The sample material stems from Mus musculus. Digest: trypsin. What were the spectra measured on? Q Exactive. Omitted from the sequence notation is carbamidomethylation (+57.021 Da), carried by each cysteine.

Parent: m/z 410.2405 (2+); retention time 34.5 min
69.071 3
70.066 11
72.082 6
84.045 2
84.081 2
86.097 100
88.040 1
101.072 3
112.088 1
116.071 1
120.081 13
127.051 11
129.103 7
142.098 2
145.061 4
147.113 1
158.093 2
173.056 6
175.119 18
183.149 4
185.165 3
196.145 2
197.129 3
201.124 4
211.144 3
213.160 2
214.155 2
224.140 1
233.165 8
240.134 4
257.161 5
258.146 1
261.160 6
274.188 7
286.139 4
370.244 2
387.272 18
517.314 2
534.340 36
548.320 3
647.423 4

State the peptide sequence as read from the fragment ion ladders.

Precursor (2+) at m/z 410.2405: neutral mass 818.466 Da.

y series read C-terminus first; origin at water plus a proton (19.018):
y1 175.119: +156.101 = R
y2 274.188: +99.069 = V
y3 387.272: +113.084 = L/I
y4 534.340: +147.068 = F
y5 647.423: +113.083 = L/I
The last y ion falls 172.05 short of MH+, which corresponds to a gap that could be D + G

b ladder (N-terminus first), start = proton (1.007):
b2 173.056: +172.049 = a gap that could be D + G
b3 286.139: +113.083 = L/I

These steps get as far as {172.049}LFLVR, leaving the gaps open. Any L could be I.

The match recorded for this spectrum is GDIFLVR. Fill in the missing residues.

The gap of 172.049 is GD, calculated 172.048.
Its calculated mass is 818.465 Da, and the precursor gives 818.466.

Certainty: 0.99
Fragment assignments: 86.10: L/I immonium | 534.34: y4+ | 387.27: y3+ | 175.12: y1+ | 120.08: F immonium | 233.17: int. IF-CO | 274.19: y2+ | 261.16: int. IF | 72.08: V immonium | 173.06: b2+ | 257.16: y2-NH3+ | 647.42: y5+ | 145.06: a2+ | 286.14: b3+ | 185.17: int. LV-CO | 158.09: y1-NH3+ | 213.16: int. LV | 517.31: y4-NH3+ | 370.24: y3-NH3+ | 88.04: D immonium | 258.15: a3+ | 112.09: R-NH3 immonium